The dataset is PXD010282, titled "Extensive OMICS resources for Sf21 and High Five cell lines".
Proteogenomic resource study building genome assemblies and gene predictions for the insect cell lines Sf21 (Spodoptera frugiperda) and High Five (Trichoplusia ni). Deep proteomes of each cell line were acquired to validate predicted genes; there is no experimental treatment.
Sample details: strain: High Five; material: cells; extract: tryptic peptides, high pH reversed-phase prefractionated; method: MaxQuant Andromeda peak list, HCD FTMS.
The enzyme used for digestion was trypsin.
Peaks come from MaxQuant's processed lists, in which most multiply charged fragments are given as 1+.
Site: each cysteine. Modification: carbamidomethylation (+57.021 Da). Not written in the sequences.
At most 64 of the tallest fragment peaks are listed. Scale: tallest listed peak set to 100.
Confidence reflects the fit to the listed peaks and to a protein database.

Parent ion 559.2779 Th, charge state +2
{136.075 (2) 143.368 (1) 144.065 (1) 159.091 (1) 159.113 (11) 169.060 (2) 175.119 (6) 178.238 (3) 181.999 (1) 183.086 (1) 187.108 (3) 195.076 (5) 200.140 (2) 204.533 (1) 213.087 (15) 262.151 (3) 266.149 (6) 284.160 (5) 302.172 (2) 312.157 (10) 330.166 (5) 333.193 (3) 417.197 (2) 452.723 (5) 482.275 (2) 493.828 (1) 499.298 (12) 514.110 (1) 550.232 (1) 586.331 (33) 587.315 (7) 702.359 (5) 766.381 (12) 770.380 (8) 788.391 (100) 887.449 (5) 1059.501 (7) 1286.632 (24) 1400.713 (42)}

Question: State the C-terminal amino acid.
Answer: Arginine [R].

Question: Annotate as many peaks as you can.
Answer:
144.065	b1
159.113	internal SV-CO
175.119	y1
187.108	internal SV
213.087	b2-H2O
302.172	a3
312.157	b3-H2O
330.166	b3
417.197	b4
482.275	y4-NH3
499.298	y4
586.331	y5
770.380	y7-H2O
788.391	y7
887.449	y8

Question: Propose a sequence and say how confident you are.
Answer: [+42.0106]-TSVSDSPLNR
Reliability: 0.99

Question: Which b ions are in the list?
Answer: b1, b3 and b4.